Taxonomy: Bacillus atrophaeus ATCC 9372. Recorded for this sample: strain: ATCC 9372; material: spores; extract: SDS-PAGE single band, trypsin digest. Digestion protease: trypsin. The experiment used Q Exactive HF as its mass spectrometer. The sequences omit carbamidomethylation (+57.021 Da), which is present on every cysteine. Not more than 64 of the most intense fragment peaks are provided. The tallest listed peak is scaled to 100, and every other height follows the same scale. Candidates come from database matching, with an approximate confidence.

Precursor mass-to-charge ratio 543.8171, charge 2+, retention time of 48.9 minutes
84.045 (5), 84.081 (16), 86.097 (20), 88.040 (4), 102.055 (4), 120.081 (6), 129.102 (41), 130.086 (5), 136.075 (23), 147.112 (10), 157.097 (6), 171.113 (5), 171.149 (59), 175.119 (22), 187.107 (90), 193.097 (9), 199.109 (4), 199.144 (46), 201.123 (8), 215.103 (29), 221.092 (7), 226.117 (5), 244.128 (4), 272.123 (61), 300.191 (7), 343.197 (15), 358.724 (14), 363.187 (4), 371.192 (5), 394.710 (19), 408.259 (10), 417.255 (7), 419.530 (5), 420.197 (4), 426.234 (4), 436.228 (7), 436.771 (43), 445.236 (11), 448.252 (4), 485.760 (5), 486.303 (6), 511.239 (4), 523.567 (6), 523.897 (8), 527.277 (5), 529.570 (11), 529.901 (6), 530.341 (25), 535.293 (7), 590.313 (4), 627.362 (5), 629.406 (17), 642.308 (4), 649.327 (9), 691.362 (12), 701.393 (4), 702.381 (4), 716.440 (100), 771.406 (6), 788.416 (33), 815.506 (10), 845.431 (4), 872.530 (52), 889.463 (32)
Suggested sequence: DVGVSVLNKR (prob. 0.99)
Mods: none; Molecular formula: C46H83N15O15; Matched intensity: 59%; Bonds covered: 8 of 9; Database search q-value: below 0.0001; Source protein: NAD(FAD) dehydrogenase (BATR1942_12820, A0ABM5M085); Species: Bacillus atrophaeus; Measured neutral mass: 1085.620 Da; Stretches of unproven order: N8-K9
Ions assigned: {"immonium K-NH3": 84.08, "immonium L/I": 86.10, "a1": 88.04, "int VG-CO": 129.10, "int VG": 157.10, "y1": 175.12, "a2": 187.11, "b2": 215.10, "a3": 244.13, "b3": 272.12, "int SVL": 300.19, "a4": 343.20, "y6^2": 358.72, "b4": 371.19, "y7^2": 408.26, "y3": 417.26, "y8^2": 436.77, "y9^2": 486.30, "y4": 530.34, "y5": 629.41, "y6": 716.44, "y7": 815.51, "y8": 872.53}